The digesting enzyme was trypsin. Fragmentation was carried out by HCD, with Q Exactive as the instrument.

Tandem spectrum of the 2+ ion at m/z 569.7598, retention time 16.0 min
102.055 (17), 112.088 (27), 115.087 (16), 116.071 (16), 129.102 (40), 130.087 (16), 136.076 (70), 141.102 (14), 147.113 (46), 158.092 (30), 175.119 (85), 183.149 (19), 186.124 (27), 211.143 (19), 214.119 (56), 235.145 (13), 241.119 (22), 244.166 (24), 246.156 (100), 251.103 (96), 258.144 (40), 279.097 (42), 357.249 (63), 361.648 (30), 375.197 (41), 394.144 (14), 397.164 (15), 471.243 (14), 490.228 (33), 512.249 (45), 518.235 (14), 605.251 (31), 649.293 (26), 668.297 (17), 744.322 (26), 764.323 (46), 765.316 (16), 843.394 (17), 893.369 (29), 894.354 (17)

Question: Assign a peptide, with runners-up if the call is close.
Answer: DYVRDDEAR [0.99]

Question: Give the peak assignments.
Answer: 175.119 [y1] | 246.156 [y2] | 375.197 [y3] | 490.228 [y4] | 605.251 [y5] | 512.249 [y8 2+] | 279.097 [b2] | 649.293 [b5] | 764.323 [b6] | 893.369 [b7] | 158.092 [y1-NH3] | 744.322 [y6-NH3] | 843.394 [y7-NH3] | 251.103 [a2] | 102.055 [imm. E] | 112.088 [imm. R-NH3] | 136.076 [imm. Y]

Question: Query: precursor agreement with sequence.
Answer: The m/z calculates to 569.7598, so the error is 0.0 ppm.